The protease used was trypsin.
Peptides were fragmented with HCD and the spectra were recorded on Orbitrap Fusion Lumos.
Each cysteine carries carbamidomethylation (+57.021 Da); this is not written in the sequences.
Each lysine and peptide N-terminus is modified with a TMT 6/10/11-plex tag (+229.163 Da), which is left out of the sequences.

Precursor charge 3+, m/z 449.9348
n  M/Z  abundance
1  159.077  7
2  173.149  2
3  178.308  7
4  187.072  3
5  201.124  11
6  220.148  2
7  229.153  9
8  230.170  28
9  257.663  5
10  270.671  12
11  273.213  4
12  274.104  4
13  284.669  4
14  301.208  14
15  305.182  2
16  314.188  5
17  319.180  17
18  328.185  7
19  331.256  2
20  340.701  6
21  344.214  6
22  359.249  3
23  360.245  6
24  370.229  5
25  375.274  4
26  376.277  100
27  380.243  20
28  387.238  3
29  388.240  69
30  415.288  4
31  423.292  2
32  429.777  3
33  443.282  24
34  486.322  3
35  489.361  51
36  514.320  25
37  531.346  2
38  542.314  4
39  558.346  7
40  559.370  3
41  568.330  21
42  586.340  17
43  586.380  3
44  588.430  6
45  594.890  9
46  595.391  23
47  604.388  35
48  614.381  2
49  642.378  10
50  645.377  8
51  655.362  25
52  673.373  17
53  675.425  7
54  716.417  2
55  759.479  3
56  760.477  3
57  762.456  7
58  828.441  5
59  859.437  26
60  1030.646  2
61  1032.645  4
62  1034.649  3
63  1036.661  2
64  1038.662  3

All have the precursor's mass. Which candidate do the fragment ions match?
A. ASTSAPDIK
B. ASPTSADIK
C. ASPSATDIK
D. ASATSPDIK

B
Compare the matched b and y ions: 6 for A, 10 for B, 6 for C and 6 for D.

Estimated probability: 99%
Peak labels:
376.277	y1
489.361	y2
604.388	y3
675.425	y4
762.456	y5
301.208	b1
388.240	b2
586.340	b4
673.373	b5
859.437	b7
359.249	y1-17
586.380	y3-18
370.229	b2-18
568.330	b4-18
655.362	b5-18
273.213	a1
360.245	a2
558.346	a4
645.377	a5
159.077	int(SA)
187.072	int(AD)
274.104	int(SAD)
230.170	cleaved tag